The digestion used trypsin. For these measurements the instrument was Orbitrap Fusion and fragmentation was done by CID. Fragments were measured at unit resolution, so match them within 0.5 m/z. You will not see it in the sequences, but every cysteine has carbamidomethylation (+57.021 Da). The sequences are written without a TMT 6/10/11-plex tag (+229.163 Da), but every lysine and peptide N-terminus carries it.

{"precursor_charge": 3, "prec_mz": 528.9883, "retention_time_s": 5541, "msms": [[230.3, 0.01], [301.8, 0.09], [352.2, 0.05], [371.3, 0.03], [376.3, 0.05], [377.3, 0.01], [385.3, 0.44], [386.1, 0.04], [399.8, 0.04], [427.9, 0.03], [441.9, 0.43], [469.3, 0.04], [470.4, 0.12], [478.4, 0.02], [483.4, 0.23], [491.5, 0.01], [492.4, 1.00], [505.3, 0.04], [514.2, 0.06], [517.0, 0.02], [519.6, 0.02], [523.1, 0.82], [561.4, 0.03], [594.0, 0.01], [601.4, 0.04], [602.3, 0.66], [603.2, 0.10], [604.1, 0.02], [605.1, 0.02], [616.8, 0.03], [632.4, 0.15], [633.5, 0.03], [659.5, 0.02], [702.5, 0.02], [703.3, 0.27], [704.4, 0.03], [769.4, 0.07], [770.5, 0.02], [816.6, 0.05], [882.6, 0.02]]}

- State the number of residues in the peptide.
  It has 10 residues.

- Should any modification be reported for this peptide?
  No, none to report.

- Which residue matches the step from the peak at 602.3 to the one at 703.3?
  Spacing 101.0 -> threonine (T), residue mass 101.0.

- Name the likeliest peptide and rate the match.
  FAIAHLTPEK (very strong, 99%)

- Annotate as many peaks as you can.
  - 301.8: y3++
- 352.2: y4++
- 385.3: b5++
- 399.8: y5-H2O++
- 441.9: b6++
- 483.4: b7-H2O++
- 492.4: b7++
- 505.3: y2
- 523.1: p-H2O+++
- 561.4: b3
- 602.3: y3
- 603.2: y3 M+1
- 632.4: b4
- 633.5: b4 M+1
- 703.3: y4
- 704.4: y4 M+1
- 769.4: b5
- 770.5: b5 M+1
- 882.6: b6

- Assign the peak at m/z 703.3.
  The peak at m/z 703.3 belongs to y4, i.e. the last 4 residues (TPEK), charge 1+.